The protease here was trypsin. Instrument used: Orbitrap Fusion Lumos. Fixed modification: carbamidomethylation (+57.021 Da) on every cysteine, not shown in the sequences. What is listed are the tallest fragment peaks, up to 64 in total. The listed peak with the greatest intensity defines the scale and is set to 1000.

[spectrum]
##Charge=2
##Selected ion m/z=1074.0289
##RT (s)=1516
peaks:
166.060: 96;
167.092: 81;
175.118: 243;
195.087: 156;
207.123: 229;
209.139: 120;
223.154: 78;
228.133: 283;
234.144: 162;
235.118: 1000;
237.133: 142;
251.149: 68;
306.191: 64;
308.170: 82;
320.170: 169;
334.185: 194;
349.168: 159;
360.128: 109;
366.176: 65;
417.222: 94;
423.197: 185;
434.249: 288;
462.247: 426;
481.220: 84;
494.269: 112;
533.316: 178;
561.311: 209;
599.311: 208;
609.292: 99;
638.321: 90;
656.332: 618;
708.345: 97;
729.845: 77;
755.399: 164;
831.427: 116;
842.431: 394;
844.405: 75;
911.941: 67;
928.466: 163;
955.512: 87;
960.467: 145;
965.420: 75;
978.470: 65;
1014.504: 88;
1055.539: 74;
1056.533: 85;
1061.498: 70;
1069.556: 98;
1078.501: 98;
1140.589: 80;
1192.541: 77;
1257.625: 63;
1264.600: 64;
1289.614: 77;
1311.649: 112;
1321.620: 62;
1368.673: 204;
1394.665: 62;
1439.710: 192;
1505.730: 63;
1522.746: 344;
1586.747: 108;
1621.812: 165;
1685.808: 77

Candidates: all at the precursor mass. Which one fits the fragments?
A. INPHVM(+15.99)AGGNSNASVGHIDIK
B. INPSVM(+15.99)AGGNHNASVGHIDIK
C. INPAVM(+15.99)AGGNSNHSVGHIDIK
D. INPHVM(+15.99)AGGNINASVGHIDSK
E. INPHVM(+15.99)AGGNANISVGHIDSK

Option E, INPHVM(+15.99)AGGNANISVGHIDSK. Matched b and y ions per candidate: 13 for A, 3 for B, 4 for C, 18 for D and 22 for E.

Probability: 0.99
Peaks accounted for: 167.09 -> int(GH-CO), 195.09 -> int(GH), 207.12 -> int(PH-CO), 209.14 -> int(HV-CO), 223.15 -> int(HI-CO), 228.13 -> b(2), 234.14 -> y(2), 235.12 -> int(PH), 237.13 -> int(HV), 251.15 -> int(HI), 308.17 -> int(GHI), 334.19 -> int(PHV), 349.17 -> y(3), 366.18 -> int(HID), 423.20 -> int(GHID), 434.25 -> a(4), 462.25 -> b(4), 481.22 -> int(PHVM(+15.99)), 533.32 -> a(5), 561.31 -> b(5), 599.31 -> y(5), 638.32 -> y(6)-H2O, 656.33 -> y(6), 708.35 -> b(6), 755.40 -> y(7), 842.43 -> y(8), 911.94 -> y(18)(2+), 928.47 -> y(19)-CH4SO(2+), 955.51 -> y(9), 960.47 -> y(19)(2+), 1014.50 -> b(11)-CH4SO, 1069.56 -> y(10), 1078.50 -> b(11), 1140.59 -> y(11), 1192.54 -> b(12), 1311.65 -> y(13), 1368.67 -> y(14), 1439.71 -> y(15), 1522.75 -> y(16)-CH4SO, 1586.75 -> y(16), 1621.81 -> y(17)-CH4SO, 1685.81 -> b(17)